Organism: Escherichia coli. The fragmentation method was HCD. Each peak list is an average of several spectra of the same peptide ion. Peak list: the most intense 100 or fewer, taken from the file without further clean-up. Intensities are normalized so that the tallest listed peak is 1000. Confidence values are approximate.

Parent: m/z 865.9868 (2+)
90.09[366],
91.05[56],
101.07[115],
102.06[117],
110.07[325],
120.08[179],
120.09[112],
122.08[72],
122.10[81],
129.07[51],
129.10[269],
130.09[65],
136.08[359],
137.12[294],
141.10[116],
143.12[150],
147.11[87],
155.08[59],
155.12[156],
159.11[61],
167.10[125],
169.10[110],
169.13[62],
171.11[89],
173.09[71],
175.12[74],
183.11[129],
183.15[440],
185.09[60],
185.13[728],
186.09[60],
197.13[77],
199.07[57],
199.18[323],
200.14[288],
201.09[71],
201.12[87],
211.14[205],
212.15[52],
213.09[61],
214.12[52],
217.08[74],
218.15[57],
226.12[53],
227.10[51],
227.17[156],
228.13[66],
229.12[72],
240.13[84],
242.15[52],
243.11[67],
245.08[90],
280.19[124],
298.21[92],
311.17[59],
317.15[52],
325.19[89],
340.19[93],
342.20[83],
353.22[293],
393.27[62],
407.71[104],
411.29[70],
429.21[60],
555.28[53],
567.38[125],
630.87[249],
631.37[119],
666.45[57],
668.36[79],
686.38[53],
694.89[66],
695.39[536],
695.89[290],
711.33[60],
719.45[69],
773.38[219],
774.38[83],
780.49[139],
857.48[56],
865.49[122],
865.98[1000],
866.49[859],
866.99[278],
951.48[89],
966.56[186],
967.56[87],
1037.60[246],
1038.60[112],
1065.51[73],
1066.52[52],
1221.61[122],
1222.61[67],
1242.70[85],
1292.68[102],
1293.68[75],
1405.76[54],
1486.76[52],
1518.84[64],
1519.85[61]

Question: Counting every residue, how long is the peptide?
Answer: 16 residues long.

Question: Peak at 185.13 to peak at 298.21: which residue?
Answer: The peaks are 113.08 apart, matching leucine or isoleucine (L/I) with residue mass 113.08.

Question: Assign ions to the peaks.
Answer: 185.13 [y1+] | 298.21 [y2+] | 411.29 [y3+] | 567.38 [y5+] | 666.45 [y6+] | 780.49 [y7+] | 966.56 [y9+] | 1037.60 [y10+] | 630.87 [y12++] | 695.39 [y13++] | 227.17 [b2+] | 342.20 [b3+] | 951.48 [b9+] | 1065.51 [b10+] | 1221.61 [b12+] | 686.38 [y13-H2O++] | 199.18 [a2+] | 857.48 [p-NH3++] | 865.98 [p++] | 102.06 [immonium E] | 631.37 [y12++ M+1] | 695.89 [y13++ M+1] | 866.49 [p++ M+1] | 866.99 [p++ M+2] | 967.56 [y9+ M+1] | 1038.60 [y10+ M+1] | 1066.52 [b10+ M+1] | 1222.61 [b12+ M+1]

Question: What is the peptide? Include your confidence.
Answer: LLDEGR(+10)AGENVGVLLR(+10) 0.99

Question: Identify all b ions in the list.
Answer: b2, b3, b9, b10 and b12.

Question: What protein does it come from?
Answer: Elongation factor Tu 2 (tufB, P0CE48), residues 265 to 280 (other genes whose proteins hold it: 1).

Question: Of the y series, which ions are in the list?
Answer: y1, y2, y3, y5, y6, y7, y9, y10, y12 and y13.

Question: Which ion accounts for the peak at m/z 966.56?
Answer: m/z 966.56 is identified as y9+, representing the last 9 residues (GENVGVLLR), charge 1+.